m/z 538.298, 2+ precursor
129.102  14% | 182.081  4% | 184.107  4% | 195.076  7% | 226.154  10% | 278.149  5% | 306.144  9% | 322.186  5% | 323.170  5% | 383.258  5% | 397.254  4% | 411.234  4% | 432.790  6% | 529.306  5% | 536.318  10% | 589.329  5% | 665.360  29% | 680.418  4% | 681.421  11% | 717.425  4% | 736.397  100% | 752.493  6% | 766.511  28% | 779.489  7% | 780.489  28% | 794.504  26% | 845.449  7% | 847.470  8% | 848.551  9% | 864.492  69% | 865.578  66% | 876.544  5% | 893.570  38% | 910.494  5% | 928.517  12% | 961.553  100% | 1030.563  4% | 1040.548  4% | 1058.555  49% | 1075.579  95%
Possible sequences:
  NPKAEITRF [99%]
PTMs: none; Elemental formula: C48H78N14O14; Monoisotopic mass: 1074.5822 Da; Bonds covered: 6 of 8; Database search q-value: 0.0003; Source protein: WW domain-binding protein 11 (WBP11, Q9Y2W2); Location: 570-578; Order not shown by the fragments: I6-T7, R8-F9
Matched peaks:
129.102  14% [?] | 182.081  4% [?] | 184.107  4% [a2] | 195.076  7% [b2-NH3] | 226.154  10% [PK internal] | 278.149  5% [?] | 306.144  9% [?] | 322.186  5% [y2] | 323.170  5% [b3-NH3] | 383.258  5% [?] | 397.254  4% [?] | 411.234  4% [b4] | 432.790  6% [?] | 529.306  5% [?] | 536.318  10% [y4] | 589.329  5% [?] | 665.360  29% [y5] | 680.418  4% [?] | 681.421  11% [?] | 717.425  4% [?] | 736.397  100% [y6] | 752.493  6% [?] | 766.511  28% [?] | 779.489  7% [?] | 780.489  28% [?] | 794.504  26% [?] | 845.449  7% [?] | 847.470  8% [y7-NH3] | 848.551  9% [?] | 864.492  69% [y7] | 865.578  66% [?] | 876.544  5% [?] | 893.570  38% [?] | 910.494  5% [?] | 928.517  12% [?] | 961.553  100% [y8] | 1030.563  4% [?] | 1040.548  4% [?] | 1058.555  49% [?] | 1075.579  95% [?]

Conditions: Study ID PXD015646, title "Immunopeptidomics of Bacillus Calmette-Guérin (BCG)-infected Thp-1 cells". Recorded for this sample: organism: Homo sapiens infected with Mycobacterium bovis BCG; strain: THP-1; material: macrophage-like cells (PMA-differentiated); treatment: infection with BCG-GFP; extract: HLA class I-bound peptides (W6/32 immunoprecipitation); fraction: pooled odd HPLC fractions. Proteolytic digestion was not part of the sample preparation. These spectra were measured on Orbitrap Fusion Lumos.